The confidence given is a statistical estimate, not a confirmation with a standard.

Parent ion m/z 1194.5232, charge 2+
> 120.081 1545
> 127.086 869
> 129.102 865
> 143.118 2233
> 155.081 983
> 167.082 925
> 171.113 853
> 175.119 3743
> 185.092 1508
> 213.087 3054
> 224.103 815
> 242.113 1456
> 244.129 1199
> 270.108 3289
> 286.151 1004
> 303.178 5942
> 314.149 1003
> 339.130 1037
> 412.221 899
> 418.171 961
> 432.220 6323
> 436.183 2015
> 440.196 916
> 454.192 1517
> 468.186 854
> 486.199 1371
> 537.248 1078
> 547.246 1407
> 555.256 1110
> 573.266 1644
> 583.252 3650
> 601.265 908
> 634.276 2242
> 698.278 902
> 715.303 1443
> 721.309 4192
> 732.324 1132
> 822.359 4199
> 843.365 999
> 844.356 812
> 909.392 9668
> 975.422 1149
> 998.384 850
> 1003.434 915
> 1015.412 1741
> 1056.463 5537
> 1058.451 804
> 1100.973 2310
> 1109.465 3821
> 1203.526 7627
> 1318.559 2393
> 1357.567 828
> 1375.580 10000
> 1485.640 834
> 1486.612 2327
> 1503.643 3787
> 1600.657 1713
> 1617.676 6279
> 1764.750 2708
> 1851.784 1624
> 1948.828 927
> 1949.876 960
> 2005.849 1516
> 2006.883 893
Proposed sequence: GIPDGPSFNQGDFFSTSSDEQR 0.99
Elemental formula: C102H146N28O39
Calculated mass: 2387.0302 Da
Explained intensity: 77%
Cleavages seen: 19 of 21
Source protein: Cell wall protein, putative (AFUA_5G08180, Q4WUE6)
Position in protein: 52-73
Neutral mass: 2387.032 Da
Peptide ends: one end was not made by the enzyme
Residues the ladder does not order: G1-I2, P3-D4
Fragment assignments:
m/z 120.08: Imm-F
m/z 127.09: internal GP-28
m/z 143.12: a2
m/z 155.08: internal GP
m/z 167.08: internal PS-18
m/z 171.11: b2
m/z 175.12: y1
m/z 185.09: internal PS
m/z 213.09: internal PD
m/z 224.10: internal GPS-18
m/z 242.11: internal GPS
m/z 270.11: internal PDG
m/z 286.15: y2-17
m/z 303.18: y2
m/z 432.22: y3
m/z 454.19: internal PDGPS
m/z 547.25: y4
m/z 601.27: internal PDGPSF
m/z 634.28: y5
m/z 721.31: y6
m/z 822.36: y7
m/z 909.39: y8
m/z 1003.43: y18^2
m/z 1056.46: y9
m/z 1109.47: y20^2
m/z 1203.53: y10
m/z 1318.56: y11
m/z 1357.57: y12-18
m/z 1375.58: y12
m/z 1485.64: y13-18
m/z 1486.61: y13-17
m/z 1503.64: y13
m/z 1600.66: y14-17
m/z 1617.68: y14
m/z 1764.75: y15
m/z 1851.78: y16
m/z 1948.83: y17
m/z 2005.85: y18

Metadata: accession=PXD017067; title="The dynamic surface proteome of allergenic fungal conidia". Digested with trypsin. The data come from Q Exactive.